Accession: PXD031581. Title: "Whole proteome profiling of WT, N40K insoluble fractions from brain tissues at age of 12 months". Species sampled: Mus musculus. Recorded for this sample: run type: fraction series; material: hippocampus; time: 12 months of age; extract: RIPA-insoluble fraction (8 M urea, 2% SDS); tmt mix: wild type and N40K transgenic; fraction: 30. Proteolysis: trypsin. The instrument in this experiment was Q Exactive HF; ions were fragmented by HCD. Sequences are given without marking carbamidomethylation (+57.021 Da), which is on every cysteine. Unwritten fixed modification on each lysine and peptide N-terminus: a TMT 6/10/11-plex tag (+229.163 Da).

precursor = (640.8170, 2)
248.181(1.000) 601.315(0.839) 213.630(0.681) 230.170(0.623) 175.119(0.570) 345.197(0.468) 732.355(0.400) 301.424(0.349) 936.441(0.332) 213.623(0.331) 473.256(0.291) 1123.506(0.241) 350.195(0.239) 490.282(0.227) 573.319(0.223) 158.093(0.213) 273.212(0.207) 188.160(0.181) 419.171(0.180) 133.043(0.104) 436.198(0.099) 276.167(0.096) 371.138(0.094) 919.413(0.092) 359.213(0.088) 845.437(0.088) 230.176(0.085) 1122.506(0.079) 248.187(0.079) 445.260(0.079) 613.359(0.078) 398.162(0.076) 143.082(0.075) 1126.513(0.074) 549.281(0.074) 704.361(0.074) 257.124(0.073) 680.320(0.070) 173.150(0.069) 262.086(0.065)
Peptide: DQQMLCTR (very strong)
Modifications: only the fixed ones | Elemental formula: C48[13C]4H90N15[15N]O17S2 | Theoretical neutral mass: 1279.6216 Da | Mass error: -1.7 ppm | Intensity explained: 54% | Organism: Mus musculus | Observed mass: 1279.619 Da | Stretches of unproven order: none
Assigned peaks: 133.043 (imm(C(cam))); 158.093 (y_1-17); 175.119 (y_1); 230.170 (tag ion); 257.124 (int. QQ); 262.086 (int. CT); 276.167 (y_2); 345.197 (b_1); 419.171 (y_3-17); 436.198 (y_3); 445.260 (a_2); 473.256 (b_2); 549.281 (y_4); 573.319 (a_3); 601.315 (b_3); 680.320 (y_5); 704.361 (a_4); 732.355 (b_4); 845.437 (b_5); 919.413 (y_7-17); 936.441 (y_7)